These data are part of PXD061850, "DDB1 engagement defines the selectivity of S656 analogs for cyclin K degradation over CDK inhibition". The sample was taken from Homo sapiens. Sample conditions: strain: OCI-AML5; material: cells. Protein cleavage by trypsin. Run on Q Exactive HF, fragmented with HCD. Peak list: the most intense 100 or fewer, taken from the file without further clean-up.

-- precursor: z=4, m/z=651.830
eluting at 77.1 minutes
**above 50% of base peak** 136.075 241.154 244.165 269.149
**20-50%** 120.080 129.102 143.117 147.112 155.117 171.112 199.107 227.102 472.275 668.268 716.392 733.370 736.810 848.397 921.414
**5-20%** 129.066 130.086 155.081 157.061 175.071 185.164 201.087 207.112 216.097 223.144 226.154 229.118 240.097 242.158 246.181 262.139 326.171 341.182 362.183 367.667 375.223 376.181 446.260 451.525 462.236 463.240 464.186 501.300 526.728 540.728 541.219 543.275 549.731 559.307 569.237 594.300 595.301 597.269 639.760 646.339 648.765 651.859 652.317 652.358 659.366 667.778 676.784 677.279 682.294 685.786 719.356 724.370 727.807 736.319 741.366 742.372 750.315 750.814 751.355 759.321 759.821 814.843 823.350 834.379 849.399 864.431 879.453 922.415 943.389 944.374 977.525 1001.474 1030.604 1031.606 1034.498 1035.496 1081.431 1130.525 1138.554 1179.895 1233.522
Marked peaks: y1-H2O = 129.102; y1-NH3 = 130.086; immonium Y = 136.075; y1 = 147.112; b1 = 155.117; int GSA = 216.097; y2-H2O = 226.154; y2 = 244.165; b3 = 341.182; b6-NH3^2 = 367.667; b6^2 = 376.181; y5 = 501.300; b5-NH3 = 597.269; y7 = 659.366; y8 = 716.392; b6 = 751.355; b7 = 864.431; y9 = 879.453; b8 = 977.525
Sequence: (+26)-KGEIC(cam)HLLC(cam)KPEYAYGSAGSLPK
Assignment confidence: fairly confident
PTMs: an acetaldehyde adduct on the N-terminus, carbamidomethylation on C5 and carbamidomethylation on C9
Calculated monoisotopic mass: 2603.2876 Da
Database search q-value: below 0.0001
Protein: Peptidyl-prolyl cis-trans isomerase FKBP5 (FKBP5, Q13451)
Protein's organism: Homo sapiens
Residues the ladder does not order: G2-E3, I4-H6, C9-A14, S17-A18, G19-L21